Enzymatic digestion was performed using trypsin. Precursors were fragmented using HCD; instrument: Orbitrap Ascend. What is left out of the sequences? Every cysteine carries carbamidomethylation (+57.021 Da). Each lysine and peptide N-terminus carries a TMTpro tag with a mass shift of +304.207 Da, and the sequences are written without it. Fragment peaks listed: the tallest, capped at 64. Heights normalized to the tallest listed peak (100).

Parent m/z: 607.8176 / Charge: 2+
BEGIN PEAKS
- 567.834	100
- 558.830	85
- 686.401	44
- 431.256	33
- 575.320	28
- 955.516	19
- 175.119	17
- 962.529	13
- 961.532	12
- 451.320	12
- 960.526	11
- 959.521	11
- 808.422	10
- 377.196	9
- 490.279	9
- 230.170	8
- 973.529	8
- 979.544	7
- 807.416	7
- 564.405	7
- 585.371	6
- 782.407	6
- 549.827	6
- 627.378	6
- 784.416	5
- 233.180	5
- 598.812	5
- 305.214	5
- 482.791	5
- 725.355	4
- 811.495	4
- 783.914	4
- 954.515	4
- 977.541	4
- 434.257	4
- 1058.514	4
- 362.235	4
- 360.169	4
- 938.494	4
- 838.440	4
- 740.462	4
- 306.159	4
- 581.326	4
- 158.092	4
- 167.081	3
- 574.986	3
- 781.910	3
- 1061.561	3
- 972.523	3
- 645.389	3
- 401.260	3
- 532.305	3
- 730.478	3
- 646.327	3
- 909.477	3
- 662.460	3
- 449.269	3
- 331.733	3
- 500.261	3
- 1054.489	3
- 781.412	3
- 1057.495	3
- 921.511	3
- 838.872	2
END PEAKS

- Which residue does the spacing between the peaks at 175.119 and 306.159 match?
  Delta = 131.040; match: methionine (M) (residue mass 131.040).

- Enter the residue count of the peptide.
  8 residues long.

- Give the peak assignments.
  175.12 [y1 +R], 306.16 [y2 +M], 377.20 [y3 +A], 490.28 [y4 +L], 686.40 [y6 +PV], 362.24 [b1 +G], 725.36 [b4 +S(+79.97)PV], 838.44 [b5 +L], 909.48 [b6 +A], 158.09 [y1-17], 360.17 [y3-17], 431.26 [b2-98], 627.38 [b4-98], 740.46 [b5-98], 811.50 [b6-98], 558.83 [parent-98^2], 598.81 [parent-18^2], 305.21 [tag ion]

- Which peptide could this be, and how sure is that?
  {"GS(+79.97)PVLAMR": 0.99}

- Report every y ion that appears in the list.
  y1, y2, y3, y4 and y6.

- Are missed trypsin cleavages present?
  No missed sites.